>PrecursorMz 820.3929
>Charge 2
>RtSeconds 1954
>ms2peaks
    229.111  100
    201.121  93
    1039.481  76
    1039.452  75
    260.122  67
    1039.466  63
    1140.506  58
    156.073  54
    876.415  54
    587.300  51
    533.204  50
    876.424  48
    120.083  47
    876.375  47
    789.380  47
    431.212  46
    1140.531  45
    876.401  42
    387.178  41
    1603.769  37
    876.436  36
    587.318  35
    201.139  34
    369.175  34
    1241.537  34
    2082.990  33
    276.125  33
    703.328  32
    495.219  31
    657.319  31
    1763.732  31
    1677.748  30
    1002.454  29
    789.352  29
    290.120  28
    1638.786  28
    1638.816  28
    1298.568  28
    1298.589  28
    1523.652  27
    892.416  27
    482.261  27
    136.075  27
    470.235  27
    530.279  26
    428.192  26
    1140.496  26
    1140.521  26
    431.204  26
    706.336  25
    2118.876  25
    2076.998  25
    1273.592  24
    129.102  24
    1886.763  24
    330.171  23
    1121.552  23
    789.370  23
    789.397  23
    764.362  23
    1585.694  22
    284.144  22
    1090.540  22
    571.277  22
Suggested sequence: IDLGTTYSCVGVFQH
Match confidence: secure
Chemical formula: C73H110N18O23S
Explained intensity: 24%
Precursor neutral mass: 1638.771 Da
Peak identities: 120.08 -> Imm-F, 136.08 -> Imm-Y, 201.12 -> a2, 260.12 -> internal GTT, 431.20 -> y3, 482.26 -> b5-18, 530.28 -> y4, 587.30 -> y5, 706.34 -> y13^2+, 789.37 -> y7, 876.40 -> y8, 1039.47 -> y9, 1140.52 -> y10, 1298.59 -> y12

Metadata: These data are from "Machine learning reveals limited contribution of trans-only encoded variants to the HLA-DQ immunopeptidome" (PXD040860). The material is from Homo sapiens. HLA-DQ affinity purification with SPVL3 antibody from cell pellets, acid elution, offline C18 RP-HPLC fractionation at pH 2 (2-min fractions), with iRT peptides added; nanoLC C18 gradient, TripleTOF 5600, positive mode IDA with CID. Recorded for this sample: run type: fraction series; strain: IHW09052; material: HLA-homozygous B lymphoblastoid cells; medium: RPMI with 15% fetal bovine serum and sodium pyruvate; extract: HLA-DQ-bound peptides (SPVL3 antibody affinity eluate); fraction: RP-HPLC fraction 23. No protease digestion was performed before the peptides were measured. Acquisition instrument: TripleTOF 5600.